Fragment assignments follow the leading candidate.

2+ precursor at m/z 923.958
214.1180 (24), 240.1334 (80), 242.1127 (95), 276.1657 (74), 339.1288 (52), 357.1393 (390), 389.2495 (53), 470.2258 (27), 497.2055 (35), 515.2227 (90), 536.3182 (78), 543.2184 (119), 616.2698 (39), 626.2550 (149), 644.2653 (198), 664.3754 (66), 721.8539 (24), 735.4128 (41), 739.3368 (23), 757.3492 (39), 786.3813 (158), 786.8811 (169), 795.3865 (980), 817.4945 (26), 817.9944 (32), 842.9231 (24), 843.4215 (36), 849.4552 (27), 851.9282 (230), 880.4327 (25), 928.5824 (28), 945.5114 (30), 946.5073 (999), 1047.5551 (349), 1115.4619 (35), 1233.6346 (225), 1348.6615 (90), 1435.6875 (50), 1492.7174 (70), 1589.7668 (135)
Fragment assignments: y2 +TR (276.1657); y3 +I (389.2495); y4 +F (536.3182); y5 +Q (664.3754); y6 +A (735.4128); y7 +N (849.4552); y8 +P (946.5073); y9 +T (1047.5551); y10 +W (1233.6346); y11 +D (1348.6615); y12 +S (1435.6875); y13 +G (1492.7174); y14 +P (1589.7668); y14^2 (795.3865); y15^2 +L (851.9282); y14-H2O^2 (786.3813); y14-NH3^2 (786.8811); y15-H2O^2 (842.9231); y15-NH3^2 (843.4215); b2-H2O (240.1334); PGS internal (242.1127); PGSD internal (357.1393); PGSDW internal (543.2184); PGSDWT internal (644.2653)
Possible sequences: {"[+43.0058]-TLPGSDWTPNAQFITR": 0.99}
Molecular formula: C82H123N23O26; Calculated mass: 1845.9010 Da; Intensity explained: 87%; Bond coverage: 14 of 15

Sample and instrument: Sample: Homo sapiens. The digest was prepared with trypsin. For these spectra the fragmentation method was HCD.